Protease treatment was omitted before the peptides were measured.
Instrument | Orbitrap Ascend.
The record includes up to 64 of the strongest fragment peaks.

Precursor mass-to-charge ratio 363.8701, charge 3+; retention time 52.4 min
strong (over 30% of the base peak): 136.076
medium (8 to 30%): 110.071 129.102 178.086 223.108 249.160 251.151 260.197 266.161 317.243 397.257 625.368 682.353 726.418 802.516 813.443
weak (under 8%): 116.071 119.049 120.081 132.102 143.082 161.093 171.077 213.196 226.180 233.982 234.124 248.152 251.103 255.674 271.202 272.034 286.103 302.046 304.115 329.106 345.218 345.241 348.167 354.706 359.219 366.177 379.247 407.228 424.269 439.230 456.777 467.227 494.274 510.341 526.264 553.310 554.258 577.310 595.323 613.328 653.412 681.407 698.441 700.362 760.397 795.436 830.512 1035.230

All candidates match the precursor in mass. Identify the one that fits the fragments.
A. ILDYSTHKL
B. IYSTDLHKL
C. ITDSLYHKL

IYSTDLHKL, choice B.

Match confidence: 99%
Fragment matches: [(132.102, "y1"), (260.197, "y2"), (397.257, "y3"), (510.341, "y4"), (255.674, "y4²⁺"), (625.368, "y5"), (726.418, "y6"), (813.443, "y7"), (407.228, "y7²⁺"), (379.247, "y3-H2O"), (354.706, "y6-H2O²⁺"), (795.436, "y7-H2O"), (249.160, "a2"), (223.108, "YS-CO internal"), (251.103, "YS internal"), (251.151, "LH internal"), (266.161, "HK internal"), (286.103, "STD-H2O internal"), (304.115, "STD internal"), (366.177, "DLH internal"), (467.227, "TDLH internal"), (494.274, "DLHK internal"), (110.071, "imm. H"), (136.076, "imm. Y")]